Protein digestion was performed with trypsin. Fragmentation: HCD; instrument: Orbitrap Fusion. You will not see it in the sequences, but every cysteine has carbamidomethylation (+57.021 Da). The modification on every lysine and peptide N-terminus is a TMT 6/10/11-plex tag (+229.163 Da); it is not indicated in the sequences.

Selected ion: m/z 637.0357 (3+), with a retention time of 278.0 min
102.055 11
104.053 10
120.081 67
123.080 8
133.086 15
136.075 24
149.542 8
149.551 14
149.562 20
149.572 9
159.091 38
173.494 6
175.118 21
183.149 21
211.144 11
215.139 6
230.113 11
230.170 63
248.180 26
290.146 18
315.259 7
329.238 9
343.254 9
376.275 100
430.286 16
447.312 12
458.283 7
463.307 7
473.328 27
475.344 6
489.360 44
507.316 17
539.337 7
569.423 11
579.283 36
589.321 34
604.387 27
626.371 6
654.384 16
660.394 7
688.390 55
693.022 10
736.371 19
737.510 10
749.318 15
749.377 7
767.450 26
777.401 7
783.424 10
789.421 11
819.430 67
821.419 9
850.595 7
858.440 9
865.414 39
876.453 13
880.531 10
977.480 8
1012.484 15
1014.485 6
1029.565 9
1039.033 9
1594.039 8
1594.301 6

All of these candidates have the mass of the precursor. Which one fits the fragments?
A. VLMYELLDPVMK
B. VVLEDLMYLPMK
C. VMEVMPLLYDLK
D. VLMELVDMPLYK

Choose C, VMEVMPLLYDLK.

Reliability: very high
Fragment annotation: imm(E) 102.055 | imm(M) 104.053 | imm(Y) 136.075 | tag ion 230.170 | b1 329.238 | y1 376.275 | y2 489.360 | b3 589.321 | y3 604.387 | a4 660.394 | b4 688.390 | y4 767.450 | b5 819.430 | y5 880.531 | b7 1029.565